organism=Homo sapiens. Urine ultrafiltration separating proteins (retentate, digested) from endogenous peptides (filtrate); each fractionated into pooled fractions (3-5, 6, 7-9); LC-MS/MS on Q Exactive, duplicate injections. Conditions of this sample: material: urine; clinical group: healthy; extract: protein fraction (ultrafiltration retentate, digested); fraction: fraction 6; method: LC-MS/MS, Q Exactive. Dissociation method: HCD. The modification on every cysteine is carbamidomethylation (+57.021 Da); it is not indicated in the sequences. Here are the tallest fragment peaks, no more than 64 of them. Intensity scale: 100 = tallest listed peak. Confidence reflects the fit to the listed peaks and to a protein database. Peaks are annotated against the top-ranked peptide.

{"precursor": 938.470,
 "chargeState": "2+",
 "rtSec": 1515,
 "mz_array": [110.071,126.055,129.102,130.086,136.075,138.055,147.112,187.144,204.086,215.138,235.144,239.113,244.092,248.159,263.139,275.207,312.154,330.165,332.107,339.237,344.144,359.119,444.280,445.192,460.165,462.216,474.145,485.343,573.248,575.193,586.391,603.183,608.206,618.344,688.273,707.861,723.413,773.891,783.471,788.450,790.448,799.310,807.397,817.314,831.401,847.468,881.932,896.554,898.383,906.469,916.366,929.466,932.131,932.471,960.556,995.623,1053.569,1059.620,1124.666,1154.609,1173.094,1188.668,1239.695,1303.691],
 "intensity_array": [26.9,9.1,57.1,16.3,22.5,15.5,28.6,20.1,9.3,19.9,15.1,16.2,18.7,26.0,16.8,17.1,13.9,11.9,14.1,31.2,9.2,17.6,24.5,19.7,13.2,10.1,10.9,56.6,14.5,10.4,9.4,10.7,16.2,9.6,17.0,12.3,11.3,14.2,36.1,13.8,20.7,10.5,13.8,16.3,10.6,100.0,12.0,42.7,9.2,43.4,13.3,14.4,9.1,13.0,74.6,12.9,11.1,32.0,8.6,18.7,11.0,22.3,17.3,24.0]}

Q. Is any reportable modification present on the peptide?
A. Affirmative: oxidation on M12.

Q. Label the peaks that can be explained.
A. 129.102 -> y1-H2O; 130.086 -> y1-NH3; 147.112 -> y1; 187.144 -> a2; 215.138 -> b2; 244.092 -> internal DQ; 275.207 -> y2; 312.154 -> b3-H2O; 330.165 -> b3; 332.107 -> internal TDD; 339.237 -> internal PLK; 344.144 -> internal DEV; 359.119 -> internal DDQ; 445.192 -> b4; 460.165 -> internal TDDQ; 474.145 -> internal DDQD; 485.343 -> y4; 573.248 -> b5; 586.391 -> y5; 688.273 -> b6; 707.861 -> y13-NH3++; 773.891 -> y14++; 783.471 -> y8-CH4SO; 790.448 -> y7; 799.310 -> b7-H2O; 817.314 -> b7; 831.401 -> y15++; 847.468 -> y8; 881.932 -> y16++; 896.554 -> y9-CH4SO; 898.383 -> b8-H2O; 906.469 -> parent-CH4SO++; 929.466 -> parent-H2O++; 960.556 -> y9; 995.623 -> y10-CH4SO; 1059.620 -> y10; 1124.666 -> y11-CH4SO; 1188.668 -> y11; 1239.695 -> y12-CH4SO; 1303.691 -> y12

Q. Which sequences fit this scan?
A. LTDDQDEVLGGM[+15.9949]TPLKK
Probability: 99%

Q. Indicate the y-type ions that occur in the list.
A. y1, y2, y4, y5, y7, y8, y9, y10, y11, y12, y14, y15 and y16.

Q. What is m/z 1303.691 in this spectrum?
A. m/z 1303.691 represents y12, namely the last 12 residues (DEVLGGMTPLKK), charge 1+.

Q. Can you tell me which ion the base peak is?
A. The peak at m/z 847.468 belongs to y8, i.e. the last 8 residues (GGMTPLKK), charge 1+.